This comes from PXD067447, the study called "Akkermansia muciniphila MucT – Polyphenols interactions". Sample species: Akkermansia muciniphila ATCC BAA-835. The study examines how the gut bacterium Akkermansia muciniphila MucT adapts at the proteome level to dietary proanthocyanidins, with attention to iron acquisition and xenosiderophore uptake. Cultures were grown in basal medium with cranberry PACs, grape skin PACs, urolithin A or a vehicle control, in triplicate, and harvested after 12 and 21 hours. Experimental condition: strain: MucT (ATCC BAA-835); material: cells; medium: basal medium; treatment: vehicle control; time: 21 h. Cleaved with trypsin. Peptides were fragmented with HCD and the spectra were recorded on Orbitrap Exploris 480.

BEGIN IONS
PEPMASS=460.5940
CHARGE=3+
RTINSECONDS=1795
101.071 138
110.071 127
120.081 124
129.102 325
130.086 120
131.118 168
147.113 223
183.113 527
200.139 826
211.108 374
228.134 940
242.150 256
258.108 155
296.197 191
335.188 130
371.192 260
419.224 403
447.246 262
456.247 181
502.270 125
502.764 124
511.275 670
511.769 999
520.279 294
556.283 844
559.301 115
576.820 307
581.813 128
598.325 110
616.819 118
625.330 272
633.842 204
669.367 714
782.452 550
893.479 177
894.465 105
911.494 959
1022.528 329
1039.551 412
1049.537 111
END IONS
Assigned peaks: 147.11: y(1) +K; 419.22: y(4) +NSA; 556.28: y(5) +H; 669.37: y(6) +I; 335.19: y(6) 2+; 782.45: y(7) +I; 911.49: y(8) +E; 456.25: y(8) 2+; 1039.55: y(9) +Q; 520.28: y(9) 2+; 576.82: y(10) 2+ +I; 633.84: y(11) 2+ +N; 228.13: b(2) +LN; 581.81: b(10) 2+; 129.10: y(1)-H2O; 130.09: y(1)-NH3; 893.48: y(8)-H2O; 894.47: y(8)-NH3; 447.25: y(8)-H2O 2+; 1022.53: y(9)-NH3; 511.28: y(9)-H2O 2+; 511.77: y(9)-NH3 2+; 625.33: y(11)-NH3 2+; 211.11: b(2)-NH3; 200.14: a(2); 242.15: internal IQ; 258.11: internal QE; 371.19: internal IQE; 101.07: imm. Q; 110.07: imm. H
Peptide call: LNIQEIIHNSAK
How sure: very high, 99%
Mods: none | Calculated mass: 1378.7569 Da | Precursor mass error: +2.4 ppm | Intensity explained: 87% | Bond coverage: 10 of 11 | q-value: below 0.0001 | Protein: Glutamine amidotransferase class-II (Amuc_0458, B2UNI4) | Organism: Akkermansia muciniphila | Measured neutral mass: 1378.760 Da | Order taken from the database: N9-S10